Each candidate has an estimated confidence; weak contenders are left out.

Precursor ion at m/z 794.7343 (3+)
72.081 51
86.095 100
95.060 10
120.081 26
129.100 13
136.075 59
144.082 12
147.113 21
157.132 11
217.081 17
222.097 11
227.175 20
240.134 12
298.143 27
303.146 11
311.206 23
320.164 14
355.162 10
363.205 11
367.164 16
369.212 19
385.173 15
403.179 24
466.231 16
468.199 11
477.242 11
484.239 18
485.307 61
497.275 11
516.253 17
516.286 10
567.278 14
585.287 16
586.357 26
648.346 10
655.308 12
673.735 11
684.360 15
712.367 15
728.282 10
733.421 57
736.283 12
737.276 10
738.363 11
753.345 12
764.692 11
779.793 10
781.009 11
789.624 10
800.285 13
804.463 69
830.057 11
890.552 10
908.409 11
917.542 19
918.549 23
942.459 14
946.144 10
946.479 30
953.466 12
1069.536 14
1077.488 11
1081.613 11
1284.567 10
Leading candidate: DTVSVTVGAEGN(+0.98)GGGYLAFTPAAVK (80%)
Measured neutral mass: 2381.181 Da
Explained peaks:
m/z 86.095: imm. L/I
m/z 804.463: y8
m/z 485.307: y5
m/z 136.075: imm. Y
m/z 733.421: y7
m/z 72.081: imm. V
m/z 298.143: b3-H2O
m/z 120.081: imm. F
m/z 586.357: y6
m/z 403.179: b4
m/z 147.113: y1
m/z 917.542: y9
m/z 484.239: b5-H2O
m/z 217.081: b2
m/z 585.287: b6-H2O
m/z 684.360: b7-H2O
m/z 712.367: y15++
m/z 385.173: b4-H2O
m/z 240.134: int(PAA)
m/z 1284.567: b15-H2O

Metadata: Species: Haloferax mediterranei ATCC 33500. Proteolysis was carried out with trypsin. Tandem mass spectra were obtained by CID.